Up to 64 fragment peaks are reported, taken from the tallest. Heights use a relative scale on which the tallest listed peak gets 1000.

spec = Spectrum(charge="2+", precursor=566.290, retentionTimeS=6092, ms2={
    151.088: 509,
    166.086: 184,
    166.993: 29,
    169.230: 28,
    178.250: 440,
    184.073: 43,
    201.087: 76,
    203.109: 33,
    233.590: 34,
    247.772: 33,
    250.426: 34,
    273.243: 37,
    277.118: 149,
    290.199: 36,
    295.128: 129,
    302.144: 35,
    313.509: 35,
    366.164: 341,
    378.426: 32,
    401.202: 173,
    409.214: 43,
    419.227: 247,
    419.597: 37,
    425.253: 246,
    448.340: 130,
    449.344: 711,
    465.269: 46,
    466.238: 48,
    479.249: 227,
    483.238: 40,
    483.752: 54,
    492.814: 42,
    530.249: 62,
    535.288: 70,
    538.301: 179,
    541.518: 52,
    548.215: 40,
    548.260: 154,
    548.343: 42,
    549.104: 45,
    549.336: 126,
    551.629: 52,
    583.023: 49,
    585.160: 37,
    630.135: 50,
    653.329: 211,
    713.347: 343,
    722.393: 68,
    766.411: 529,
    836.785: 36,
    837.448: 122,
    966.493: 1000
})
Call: VYGVFSIAEF (0.99)
PTMs: none
Chemical formula: C56H78N10O15
Share of listed intensity explained: 49%
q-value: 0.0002
Order not fixed by the main ion series: V1-V4, F5-S6
Assignments: {"y1": 166.086, "int AE": 201.087, "y2-H2O": 277.118, "y2": 295.128, "y3": 366.164, "int SIAE": 401.202, "b4": 419.227, "y4": 479.249, "b6": 653.329, "y6": 713.347, "b7": 766.411, "b8": 837.448, "b9": 966.493}

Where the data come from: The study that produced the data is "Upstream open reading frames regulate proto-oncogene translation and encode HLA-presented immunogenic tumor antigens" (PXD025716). Sample source (organism): Homo sapiens. Conditions of this sample: material: CD34-enriched hematopoietic progenitor cells from mobilized blood; clinical group: benign (no hematological malignancy); extract: HLA class I peptides (W6/32 immunoaffinity); method: nano-LC-MS/MS, Orbitrap Fusion Lumos, CID, positive. No digest: the peptides were measured without adding a protease. Ions fragmented via CID.